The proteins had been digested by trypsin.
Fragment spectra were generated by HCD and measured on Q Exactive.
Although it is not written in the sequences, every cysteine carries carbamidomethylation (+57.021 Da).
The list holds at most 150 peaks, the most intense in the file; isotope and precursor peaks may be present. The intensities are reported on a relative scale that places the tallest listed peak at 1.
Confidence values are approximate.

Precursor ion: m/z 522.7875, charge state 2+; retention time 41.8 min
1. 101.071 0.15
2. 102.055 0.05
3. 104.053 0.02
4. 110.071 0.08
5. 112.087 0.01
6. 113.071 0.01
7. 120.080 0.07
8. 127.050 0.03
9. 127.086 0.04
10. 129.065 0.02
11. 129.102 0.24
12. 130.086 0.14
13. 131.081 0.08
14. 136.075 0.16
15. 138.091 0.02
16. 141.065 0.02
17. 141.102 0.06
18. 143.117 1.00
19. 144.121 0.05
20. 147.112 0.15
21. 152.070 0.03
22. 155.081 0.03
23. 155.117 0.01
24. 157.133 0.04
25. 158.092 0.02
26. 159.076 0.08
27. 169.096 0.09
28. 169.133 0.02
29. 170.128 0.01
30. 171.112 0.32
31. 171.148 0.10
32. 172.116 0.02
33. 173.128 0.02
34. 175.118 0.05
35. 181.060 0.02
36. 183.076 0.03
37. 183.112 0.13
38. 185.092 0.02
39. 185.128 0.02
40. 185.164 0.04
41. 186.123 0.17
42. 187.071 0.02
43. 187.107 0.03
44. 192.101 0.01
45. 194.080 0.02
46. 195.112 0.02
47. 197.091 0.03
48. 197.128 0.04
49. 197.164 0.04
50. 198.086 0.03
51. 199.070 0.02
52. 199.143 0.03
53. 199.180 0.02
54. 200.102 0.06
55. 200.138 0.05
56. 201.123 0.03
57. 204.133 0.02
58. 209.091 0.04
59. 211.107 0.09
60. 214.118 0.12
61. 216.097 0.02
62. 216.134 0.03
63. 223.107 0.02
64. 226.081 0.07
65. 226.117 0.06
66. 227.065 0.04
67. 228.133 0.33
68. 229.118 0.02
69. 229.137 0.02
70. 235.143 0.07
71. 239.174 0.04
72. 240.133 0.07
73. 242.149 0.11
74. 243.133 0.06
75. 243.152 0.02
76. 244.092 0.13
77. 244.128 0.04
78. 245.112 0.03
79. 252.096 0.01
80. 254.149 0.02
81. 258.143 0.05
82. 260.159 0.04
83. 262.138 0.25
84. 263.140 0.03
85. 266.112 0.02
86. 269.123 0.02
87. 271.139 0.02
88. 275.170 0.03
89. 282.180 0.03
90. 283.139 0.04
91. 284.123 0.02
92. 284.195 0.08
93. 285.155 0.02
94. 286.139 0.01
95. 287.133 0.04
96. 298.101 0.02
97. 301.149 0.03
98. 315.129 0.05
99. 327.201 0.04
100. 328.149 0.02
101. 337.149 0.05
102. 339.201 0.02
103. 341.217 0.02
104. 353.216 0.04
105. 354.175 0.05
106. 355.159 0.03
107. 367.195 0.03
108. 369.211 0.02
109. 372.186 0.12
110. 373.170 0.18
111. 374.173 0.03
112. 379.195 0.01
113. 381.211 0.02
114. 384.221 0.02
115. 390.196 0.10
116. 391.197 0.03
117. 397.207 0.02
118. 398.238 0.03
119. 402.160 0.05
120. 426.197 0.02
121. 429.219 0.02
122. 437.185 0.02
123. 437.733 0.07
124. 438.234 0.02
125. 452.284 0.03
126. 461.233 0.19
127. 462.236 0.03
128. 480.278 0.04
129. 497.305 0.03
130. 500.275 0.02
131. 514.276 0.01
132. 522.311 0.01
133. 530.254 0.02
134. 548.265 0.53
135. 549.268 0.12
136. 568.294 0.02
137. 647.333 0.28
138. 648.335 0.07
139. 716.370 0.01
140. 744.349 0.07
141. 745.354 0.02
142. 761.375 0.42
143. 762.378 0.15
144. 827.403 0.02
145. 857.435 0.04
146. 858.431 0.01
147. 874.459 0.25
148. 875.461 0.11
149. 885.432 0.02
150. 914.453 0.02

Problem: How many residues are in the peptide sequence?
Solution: Number of residues: 10.

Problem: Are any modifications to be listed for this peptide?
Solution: Negative.

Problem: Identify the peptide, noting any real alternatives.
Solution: GILNVSAQDK, probability 99%

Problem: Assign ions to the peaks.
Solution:
101.071: imm Q
129.102: y1-H2O
130.086: y1-NH3
131.081: int. SA-CO
141.065: int. SA-H2O
143.117: a2
144.121: a2 M+1
147.112: y1
159.076: int. SA
169.096: int. VS-H2O
171.112: b2
172.116: b2 M+1
186.123: int. NV-CO
187.107: int. VS
200.102: int. AQ
200.138: int. LN-CO
214.118: int. NV
216.097: int. QD-CO
228.133: int. LN
229.137: int. LN M+1
240.133: int. VSA-H2O
244.092: int. QD
244.128: y2-H2O
245.112: y2-NH3
258.143: int. VSA
262.138: y2
263.140: y2 M+1
269.123: int. SAQ-H2O
283.139: int. NVS-H2O
284.195: b3
287.133: int. SAQ
301.149: int. NVS
315.129: int. AQD
327.201: int. LNV
341.217: int. ILN
372.186: y3-H2O
373.170: y3-NH3
374.173: y3-NH3 M+1
381.211: b4-NH3
390.196: y3
391.197: y3 M+1
398.238: b4
402.160: int. SAQD
429.219: y8-NH3 2+
437.733: y8 2+
438.234: y8 2+ M+1
461.233: y4
462.236: y4 M+1
480.278: b5-NH3
497.305: b5
514.276: p-NH3 2+
530.254: y5-H2O
548.265: y5
549.268: y5 M+1
647.333: y6
648.335: y6 M+1
744.349: y7-NH3
745.354: y7-NH3 M+1
761.375: y7
762.378: y7 M+1
857.435: y8-NH3
858.431: y8-NH3 M+1
874.459: y8
875.461: y8 M+1

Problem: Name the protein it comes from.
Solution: Heat shock 70 kDa protein (HSP70, P27541), residues 483 to 492 (not unique: other genes encoding it, 1).

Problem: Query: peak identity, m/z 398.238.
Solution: You are looking at b4 at m/z 398.238, which corresponds to the first 4 residues (GILN), charge 1+.

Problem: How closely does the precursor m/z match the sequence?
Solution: Calculated m/z 522.7878 implies an error of -0.6 ppm.

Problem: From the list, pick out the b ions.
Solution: b2, b3, b4 and b5.